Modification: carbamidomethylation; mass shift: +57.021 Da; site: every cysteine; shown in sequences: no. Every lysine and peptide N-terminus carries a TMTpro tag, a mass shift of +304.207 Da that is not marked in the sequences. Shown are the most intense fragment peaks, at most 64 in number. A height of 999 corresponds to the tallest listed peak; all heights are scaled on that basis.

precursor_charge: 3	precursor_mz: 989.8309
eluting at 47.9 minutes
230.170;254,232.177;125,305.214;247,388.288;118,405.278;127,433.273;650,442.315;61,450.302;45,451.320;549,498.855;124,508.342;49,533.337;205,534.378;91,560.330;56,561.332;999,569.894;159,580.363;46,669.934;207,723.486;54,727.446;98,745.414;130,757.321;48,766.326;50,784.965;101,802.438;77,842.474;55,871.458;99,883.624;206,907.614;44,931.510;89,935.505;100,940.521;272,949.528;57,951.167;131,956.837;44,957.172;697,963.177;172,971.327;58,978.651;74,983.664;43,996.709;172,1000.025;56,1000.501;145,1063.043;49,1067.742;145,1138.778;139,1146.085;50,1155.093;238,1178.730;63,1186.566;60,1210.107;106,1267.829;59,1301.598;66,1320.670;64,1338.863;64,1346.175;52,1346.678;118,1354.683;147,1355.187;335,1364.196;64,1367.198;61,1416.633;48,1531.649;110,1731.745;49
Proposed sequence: QQPSGS(+79.97)EGEDDDAEAALKK, almost certain
Modified residues: phosphorylation on S6
Theoretical neutral mass: 2966.4692 Da
Matched intensity: 70%
Bonds covered: 16 of 18
From protein: THUMP domain-containing protein 1 (THUMPD1, Q9NXG2)
Position in protein: 83-101
Neutral mass: 2966.471 Da
Peptide ends: one end was not made by the enzyme
Identified fragments:
230.170;254 ?,232.177;125 ?,305.214;247 intact tag,388.288;118 ?,405.278;127 a1,433.273;650 b1,442.315;61 y2²⁺,450.302;45 ?,451.320;549 y1,498.855;124 y3²⁺,508.342;49 ?,533.337;205 a2,534.378;91 y4²⁺,560.330;56 ?,561.332;999 b2,569.894;159 y5²⁺,580.363;46 ?,669.934;207 y7²⁺,723.486;54 ?,727.446;98 y8²⁺,745.414;130 b4,757.321;48 ?,766.326;50 ?,784.965;101 y9²⁺,802.438;77 b5,842.474;55 y10²⁺,871.458;99 b6-H3PO4,883.624;206 y2,907.614;44 ?,931.510;89 ?,935.505;100 y12²⁺,940.521;272 ?,949.528;57 ?,951.167;131 ?,956.837;44 ?,957.172;697 parent-H3PO4³⁺,963.177;172 ?,971.327;58 ?,978.651;74 ?,983.664;43 ?,996.709;172 y3,1000.025;56 y13²⁺,1000.501;145 b7-H3PO4,1063.043;49 y15-H3PO4²⁺,1067.742;145 y4,1138.778;139 y5,1146.085;50 ?,1155.093;238 y17-H3PO4²⁺,1178.730;63 ?,1186.566;60 b9-H3PO4,1210.107;106 b18-H3PO4²⁺,1267.829;59 y6,1301.598;66 b10-H3PO4,1320.670;64 ?,1338.863;64 y7,1346.175;52 ?,1346.678;118 ?,1354.683;147 ?,1355.187;335 ?,1364.196;64 ?,1367.198;61 ?,1416.633;48 b11-H3PO4,1531.649;110 b12-H3PO4,1731.745;49 b14-H3PO4

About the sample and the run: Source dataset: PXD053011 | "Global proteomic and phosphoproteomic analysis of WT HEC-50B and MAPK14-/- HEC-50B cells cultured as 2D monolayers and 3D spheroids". The analysed material came from Homo sapiens. Recorded for this sample: strain: HEC-50B; material: cells; time: 12 days culture; extract: phosphopeptides (Fe-NTA enrichment); mixed conditions: wild type and MAPK14 knockout, 2D monolayer and 3D spheroid; fraction: 1. The protein sample was treated with trypsin for digestion. Data were collected with HCD fragmentation on Orbitrap Exploris 480.